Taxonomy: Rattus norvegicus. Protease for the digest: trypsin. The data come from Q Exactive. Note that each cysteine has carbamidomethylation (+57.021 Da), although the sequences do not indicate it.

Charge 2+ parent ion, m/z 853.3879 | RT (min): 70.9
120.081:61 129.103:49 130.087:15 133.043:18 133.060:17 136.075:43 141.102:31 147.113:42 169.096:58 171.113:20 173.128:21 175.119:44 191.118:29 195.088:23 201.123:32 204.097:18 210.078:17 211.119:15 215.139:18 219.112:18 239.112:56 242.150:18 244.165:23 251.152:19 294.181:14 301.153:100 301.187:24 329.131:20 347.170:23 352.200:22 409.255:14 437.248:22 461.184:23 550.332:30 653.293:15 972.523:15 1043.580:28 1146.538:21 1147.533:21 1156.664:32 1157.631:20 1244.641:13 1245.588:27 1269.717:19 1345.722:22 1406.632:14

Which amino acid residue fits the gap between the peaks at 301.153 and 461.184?
Subtraction gives 160.031, which matches the residue mass of cysteine (C) with carbamidomethylation (160.031).

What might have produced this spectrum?
AFQFVETHGEVCPAN
Assignment confidence: near certain

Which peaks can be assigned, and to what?
120.081 imm F | 133.043 imm C(cam) | 133.060 y1 | 191.118 a2 | 204.097 y2 | 219.112 b2 | 301.153 y3 | 347.170 b3 | 461.184 y4 | 1146.538 b10 | 1147.533 b10 M+1 | 1245.588 b11

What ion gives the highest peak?
Ion y3 is the peak at m/z 301.153: the last 3 residues (PAN), charge 1+.

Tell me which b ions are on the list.
b2, b3, b10 and b11.

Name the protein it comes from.
Thioredoxin-dependent peroxide reductase, mitochondrial (Prdx3, Q9Z0V6), residues 219 to 233.

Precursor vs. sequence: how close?
The expected m/z is 853.3856, making the error +2.7 ppm.